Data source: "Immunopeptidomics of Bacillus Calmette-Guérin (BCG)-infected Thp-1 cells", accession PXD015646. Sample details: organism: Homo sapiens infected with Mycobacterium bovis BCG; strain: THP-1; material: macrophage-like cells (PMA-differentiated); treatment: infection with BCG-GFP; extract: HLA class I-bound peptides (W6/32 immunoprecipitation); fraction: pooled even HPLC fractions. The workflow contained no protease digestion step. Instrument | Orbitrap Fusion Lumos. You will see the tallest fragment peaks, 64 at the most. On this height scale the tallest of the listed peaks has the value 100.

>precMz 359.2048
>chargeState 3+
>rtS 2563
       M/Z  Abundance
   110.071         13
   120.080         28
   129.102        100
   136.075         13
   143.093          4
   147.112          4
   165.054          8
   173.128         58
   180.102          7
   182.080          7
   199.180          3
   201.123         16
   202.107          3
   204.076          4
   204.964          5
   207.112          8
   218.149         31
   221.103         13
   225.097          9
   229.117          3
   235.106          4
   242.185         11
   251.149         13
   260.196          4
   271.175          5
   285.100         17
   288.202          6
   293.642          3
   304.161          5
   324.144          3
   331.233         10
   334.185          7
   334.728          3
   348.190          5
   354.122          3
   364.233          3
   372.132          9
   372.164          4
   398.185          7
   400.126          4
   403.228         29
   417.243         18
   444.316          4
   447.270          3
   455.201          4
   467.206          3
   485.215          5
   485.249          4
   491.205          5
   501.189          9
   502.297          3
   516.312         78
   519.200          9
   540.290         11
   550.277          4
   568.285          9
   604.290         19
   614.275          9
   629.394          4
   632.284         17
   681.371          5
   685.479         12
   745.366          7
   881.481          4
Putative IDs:
* LM(+15.99)HSFILKA - very high
Modified residues: oxidation on M2; Calculated mass: 1074.5896 Da; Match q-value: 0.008; Measured neutral mass: 1074.593 Da
Fragment assignments: 110.071: Imm-H, 120.080: Imm-F, 201.123: y2-NH3, 218.149: y2, 331.233: y3, 334.185: b3-CH4SO, 348.190: internal SFI, 354.122: internal M(+15.99)HS-H2O, 372.132: internal M(+15.99)HS, 372.164: internal HSF, 398.185: b3, 444.316: y4, 467.206: b4-H2O, 485.215: b4, 485.249: internal HSFI, 519.200: internal M(+15.99)HSF, 568.285: b5-CH4SO, 604.290: a5, 614.275: b5-H2O, 632.284: b5, 681.371: b6-CH4SO, 745.366: b6